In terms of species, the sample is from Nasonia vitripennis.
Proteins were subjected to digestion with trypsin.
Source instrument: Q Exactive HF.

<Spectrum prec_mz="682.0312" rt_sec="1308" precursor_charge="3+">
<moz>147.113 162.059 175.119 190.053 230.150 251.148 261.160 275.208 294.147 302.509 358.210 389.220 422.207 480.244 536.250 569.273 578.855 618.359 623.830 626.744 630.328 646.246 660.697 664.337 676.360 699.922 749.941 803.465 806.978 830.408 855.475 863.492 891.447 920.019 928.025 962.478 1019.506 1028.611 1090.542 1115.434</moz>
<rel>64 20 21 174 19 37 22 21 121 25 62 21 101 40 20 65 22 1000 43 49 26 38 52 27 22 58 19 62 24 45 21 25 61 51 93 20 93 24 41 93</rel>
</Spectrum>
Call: (+42.01)-M(+15.99)ENNVLEKPKPSSASVKK, 90%
Modified residues: acetylation on the N-terminus and oxidation on M1
Chemical formula: C87H150N24O30S
Calculated monoisotopic mass: 2043.0670 Da
Precursor error: +2.3 ppm
Protein's organism: Nasonia vitripennis
Precursor neutral mass: 2043.072 Da
Fragment assignments: y1 (147.113) | a1 (162.059) | b1 (190.053) | y2 (275.208) | y11(2+) (578.855) | b5 (646.246) | parent-CH4SO(3+) (660.697) | parent-NH3(3+) (676.360) | y13(2+) (699.922) | y8 (803.465) | y16(2+) (863.492) | y17(2+) (928.025) | y10 (1028.611)